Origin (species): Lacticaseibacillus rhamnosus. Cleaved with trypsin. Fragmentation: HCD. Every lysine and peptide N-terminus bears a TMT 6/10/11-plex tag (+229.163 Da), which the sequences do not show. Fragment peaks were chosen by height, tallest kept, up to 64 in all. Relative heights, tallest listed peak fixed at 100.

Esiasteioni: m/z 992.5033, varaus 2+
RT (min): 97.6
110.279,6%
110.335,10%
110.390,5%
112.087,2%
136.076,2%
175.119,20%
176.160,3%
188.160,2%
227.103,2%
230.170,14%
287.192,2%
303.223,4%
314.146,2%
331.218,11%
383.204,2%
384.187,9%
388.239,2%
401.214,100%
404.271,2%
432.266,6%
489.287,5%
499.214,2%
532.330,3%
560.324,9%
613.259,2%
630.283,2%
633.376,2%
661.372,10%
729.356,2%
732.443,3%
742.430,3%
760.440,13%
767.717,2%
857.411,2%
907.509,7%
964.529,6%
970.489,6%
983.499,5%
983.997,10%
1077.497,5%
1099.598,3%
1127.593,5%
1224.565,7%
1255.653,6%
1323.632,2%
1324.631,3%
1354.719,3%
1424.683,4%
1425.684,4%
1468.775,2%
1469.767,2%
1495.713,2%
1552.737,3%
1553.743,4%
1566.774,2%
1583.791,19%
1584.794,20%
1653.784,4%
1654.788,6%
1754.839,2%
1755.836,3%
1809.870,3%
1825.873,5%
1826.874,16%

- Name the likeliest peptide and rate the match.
  * TTGATVFGYQVNDPER (prob. 0.99)

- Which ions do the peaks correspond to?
  immonium R-17: 112.087
immonium Y: 136.076
y1: 175.119
internal PE: 227.103
cleaved tag: 230.170
a1: 303.223
b1: 331.218
y3-18: 383.204
y3-17: 384.187
y3: 401.214
a2: 404.271
b2: 432.266
b3: 489.287
y4-17: 499.214
a4: 532.330
b4: 560.324
y5-17: 613.259
y5: 630.283
a5: 633.376
b5: 661.372
y6: 729.356
a6: 732.443
b6-18: 742.430
b6: 760.440
y7: 857.411
b7: 907.509
b8: 964.529
parent-18^2: 983.499
parent-17^2: 983.997
y9: 1077.497
a9: 1099.598
b9: 1127.593
y10: 1224.565
b10: 1255.653
y11: 1323.632
y11 M+1: 1324.631
b11: 1354.719
y12: 1424.683
y12 M+1: 1425.684
b12: 1468.775
b12 M+1: 1469.767
y13: 1495.713
y14: 1552.737
y14 M+1: 1553.743
b13-17: 1566.774
b13: 1583.791
b13 M+1: 1584.794
y15: 1653.784
y15 M+1: 1654.788

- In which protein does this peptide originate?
  Glucose-1-phosphate thymidylyltransferase (rmlA, Q58Z18), residues 127 to 142 (other genes whose proteins hold it: 4).